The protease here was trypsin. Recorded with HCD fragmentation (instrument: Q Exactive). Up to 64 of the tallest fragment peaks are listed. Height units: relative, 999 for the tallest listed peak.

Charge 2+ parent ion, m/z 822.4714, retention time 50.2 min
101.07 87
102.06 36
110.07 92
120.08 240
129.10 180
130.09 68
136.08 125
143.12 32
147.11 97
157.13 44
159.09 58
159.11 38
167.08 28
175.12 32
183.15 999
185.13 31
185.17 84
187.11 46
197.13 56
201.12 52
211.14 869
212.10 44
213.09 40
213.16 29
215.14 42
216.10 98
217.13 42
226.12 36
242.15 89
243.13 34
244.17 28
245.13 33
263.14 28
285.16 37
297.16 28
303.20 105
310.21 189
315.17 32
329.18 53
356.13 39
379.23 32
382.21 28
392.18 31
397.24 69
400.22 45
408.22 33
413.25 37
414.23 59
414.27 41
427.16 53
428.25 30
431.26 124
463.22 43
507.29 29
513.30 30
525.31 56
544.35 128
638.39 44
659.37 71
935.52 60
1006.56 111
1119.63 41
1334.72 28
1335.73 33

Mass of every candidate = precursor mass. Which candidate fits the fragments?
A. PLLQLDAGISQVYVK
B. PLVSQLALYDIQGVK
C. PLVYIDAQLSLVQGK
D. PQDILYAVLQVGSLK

B, PLVSQLALYDIQGVK. The counts of b and y ions that match are 2 for A, 14 for B, 6 for C and 2 for D.

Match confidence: 99%
Peak labels:
101.07,imm(Q)
129.10,y1-H2O
130.09,y1-NH3
136.08,imm(Y)
147.11,y1
157.13,internal LA-CO
159.11,internal VS-CO
183.15,a2
185.13,internal LA
185.17,internal LV-CO
187.11,internal VS
211.14,b2
213.16,internal LV
216.10,internal SQ
242.15,internal QL
285.16,internal QGV
297.16,internal VSQ-H2O
303.20,y3
310.21,b3
315.17,internal VSQ
329.18,internal SQL
379.23,b4-H2O
392.18,internal LYD
397.24,b4
400.22,internal SQLA
413.25,y4-H2O
414.23,y4-NH3
428.25,internal LVSQ
431.26,y4
463.22,internal ALYD
507.29,b5-H2O
525.31,b5
544.35,y5
638.39,b6
659.37,y6
935.52,y8
1006.56,y9
1119.63,y10
1334.72,y12
1335.73,y12 isotope